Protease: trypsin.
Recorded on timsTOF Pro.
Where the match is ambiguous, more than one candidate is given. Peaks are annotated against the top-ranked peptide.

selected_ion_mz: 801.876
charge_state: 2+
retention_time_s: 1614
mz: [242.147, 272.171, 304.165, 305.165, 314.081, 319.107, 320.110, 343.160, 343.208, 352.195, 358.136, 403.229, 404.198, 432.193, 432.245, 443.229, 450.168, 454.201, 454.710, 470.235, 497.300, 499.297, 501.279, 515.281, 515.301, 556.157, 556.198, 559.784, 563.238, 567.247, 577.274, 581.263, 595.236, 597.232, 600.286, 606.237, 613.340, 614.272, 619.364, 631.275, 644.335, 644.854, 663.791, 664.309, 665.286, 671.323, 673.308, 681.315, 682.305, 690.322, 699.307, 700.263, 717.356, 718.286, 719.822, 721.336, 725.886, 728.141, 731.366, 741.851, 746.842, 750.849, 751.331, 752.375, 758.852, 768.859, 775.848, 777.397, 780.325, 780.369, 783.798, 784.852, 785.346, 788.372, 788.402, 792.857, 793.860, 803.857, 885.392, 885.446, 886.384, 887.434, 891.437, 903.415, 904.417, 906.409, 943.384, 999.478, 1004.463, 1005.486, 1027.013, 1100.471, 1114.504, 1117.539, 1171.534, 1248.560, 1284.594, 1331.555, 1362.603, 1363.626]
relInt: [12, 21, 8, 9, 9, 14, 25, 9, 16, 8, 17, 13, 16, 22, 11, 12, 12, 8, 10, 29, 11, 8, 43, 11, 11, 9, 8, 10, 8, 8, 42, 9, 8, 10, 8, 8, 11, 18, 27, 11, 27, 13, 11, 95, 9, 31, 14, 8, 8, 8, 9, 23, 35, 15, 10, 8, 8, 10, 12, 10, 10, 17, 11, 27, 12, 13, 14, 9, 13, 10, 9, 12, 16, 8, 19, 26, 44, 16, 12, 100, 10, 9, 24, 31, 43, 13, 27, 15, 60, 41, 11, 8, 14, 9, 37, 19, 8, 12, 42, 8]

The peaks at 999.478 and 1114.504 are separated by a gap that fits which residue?
Delta = 115.026; match: aspartate (D) (residue mass 115.027).

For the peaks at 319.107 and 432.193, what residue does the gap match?
Gap: 113.086 | Match: leucine or isoleucine (L/I) | Residue mass: 113.084

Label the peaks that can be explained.
y2 +PR = 272.171 | y3 +A = 343.208 | y5 +TA = 515.301 | y6 +E = 644.335 | y7 +S = 731.366 | y8 +G = 788.402 | y9 +P = 885.446 | y9++ = 443.229 | y10 +N = 999.478 | y11 +D = 1114.504 | y12 +G = 1171.534 | y13 +I = 1284.594 | y14++ +G = 671.323 | b3 +C[Propionamide]SG = 319.107 | b4 +I = 432.193 | b7 +GDN = 718.286 | b14 = 1331.555 | y12-H2O++ = 577.274 | b7-H2O = 700.263 | a4 = 404.198 | precursor-H2O++ = 792.857 | internal GIGD = 343.160

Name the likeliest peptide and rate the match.
C[Propionamide]SGIGDNPGSETAAPR (90%)

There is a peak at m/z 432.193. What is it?
The annotation at m/z 432.193 is b4, which stands for the first 4 residues (CSGI), charge 1+.

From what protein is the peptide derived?
Lipopolysaccharide-responsive and beige-like anchor protein (LRBA, P50851), residues 2675 to 2690.